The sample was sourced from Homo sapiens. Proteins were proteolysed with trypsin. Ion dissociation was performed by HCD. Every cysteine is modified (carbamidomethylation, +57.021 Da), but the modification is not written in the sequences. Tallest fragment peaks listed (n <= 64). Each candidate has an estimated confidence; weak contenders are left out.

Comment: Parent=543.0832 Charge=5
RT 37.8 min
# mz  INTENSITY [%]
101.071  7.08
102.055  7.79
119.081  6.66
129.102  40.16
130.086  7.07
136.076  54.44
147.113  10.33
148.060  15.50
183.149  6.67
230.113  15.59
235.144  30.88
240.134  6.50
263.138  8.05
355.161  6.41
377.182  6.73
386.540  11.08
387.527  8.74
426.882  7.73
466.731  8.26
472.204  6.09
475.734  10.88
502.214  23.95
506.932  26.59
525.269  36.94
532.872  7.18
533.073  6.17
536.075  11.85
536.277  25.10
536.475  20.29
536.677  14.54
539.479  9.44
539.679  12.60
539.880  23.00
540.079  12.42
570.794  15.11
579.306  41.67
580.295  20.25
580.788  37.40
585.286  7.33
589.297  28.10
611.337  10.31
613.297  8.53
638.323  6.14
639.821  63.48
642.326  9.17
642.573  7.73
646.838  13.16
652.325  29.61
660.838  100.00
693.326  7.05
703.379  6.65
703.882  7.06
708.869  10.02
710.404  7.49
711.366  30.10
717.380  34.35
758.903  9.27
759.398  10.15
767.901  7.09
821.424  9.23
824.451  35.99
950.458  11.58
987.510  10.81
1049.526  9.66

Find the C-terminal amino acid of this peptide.
Lysine, symbol K.

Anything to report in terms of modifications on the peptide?
Nope.

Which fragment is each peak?
101.071: Imm-Q
102.055: Imm-E
129.102: b(2)^2
130.086: y(1)-17
136.076: Imm-Y
147.113: y(1)
230.113: int TQ
386.540: b(9)^3
426.882: y(10)^3
466.731: y(7)-18^2
475.734: y(7)^2
525.269: y(8)^2
539.479: precursor-18^5
539.679: precursor-17^5
539.880: precursor-17^5+i
540.079: precursor-17^5+2i
570.794: b(9)-17^2
579.306: b(9)^2
580.295: y(9)-18^2
580.788: y(9)-17^2
589.297: y(9)^2
639.821: y(10)^2
652.325: b(10)-17^2
660.838: b(10)^2
693.326: y(5)
708.869: b(11)-17^2
717.380: b(11)^2
758.903: b(12)-18^2
759.398: b(12)-17^2
767.901: b(12)^2
821.424: y(6)
950.458: y(7)
1049.526: y(8)

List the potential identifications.
KKVENTRWDYLTQVEKECKEK 0.99

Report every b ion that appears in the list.
b2, b9, b10, b11 and b12.